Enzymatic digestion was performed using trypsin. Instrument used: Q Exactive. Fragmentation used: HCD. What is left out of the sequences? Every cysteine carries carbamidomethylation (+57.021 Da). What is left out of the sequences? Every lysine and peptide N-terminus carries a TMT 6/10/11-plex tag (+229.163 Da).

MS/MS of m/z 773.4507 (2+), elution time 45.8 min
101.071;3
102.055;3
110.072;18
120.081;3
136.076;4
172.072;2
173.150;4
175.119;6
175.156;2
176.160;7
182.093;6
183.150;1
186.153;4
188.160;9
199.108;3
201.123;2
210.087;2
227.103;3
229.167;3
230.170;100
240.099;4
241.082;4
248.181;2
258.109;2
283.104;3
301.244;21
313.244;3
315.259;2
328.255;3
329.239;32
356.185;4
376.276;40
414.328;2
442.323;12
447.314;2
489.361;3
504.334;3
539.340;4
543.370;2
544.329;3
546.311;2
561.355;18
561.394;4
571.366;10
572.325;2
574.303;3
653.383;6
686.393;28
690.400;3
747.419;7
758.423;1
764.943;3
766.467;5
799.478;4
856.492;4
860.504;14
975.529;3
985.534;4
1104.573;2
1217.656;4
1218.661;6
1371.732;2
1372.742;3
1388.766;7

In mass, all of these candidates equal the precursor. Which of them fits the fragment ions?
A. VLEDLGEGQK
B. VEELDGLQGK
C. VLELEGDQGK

A

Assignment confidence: 99%
Fragment annotation:
- 101.071: imm Q
- 102.055: imm E
- 230.170: whole tag
- 301.244: a1
- 329.239: b1
- 376.276: y1
- 414.328: a2
- 442.323: b2
- 504.334: y2
- 543.370: a3
- 544.329: y3-NH3
- 561.355: y3
- 571.366: b3
- 686.393: b4
- 690.400: y4
- 747.419: y5
- 799.478: b5
- 856.492: b6
- 860.504: y6
- 975.529: y7
- 985.534: b7
- 1104.573: y8
- 1217.656: y9
- 1218.661: y9+i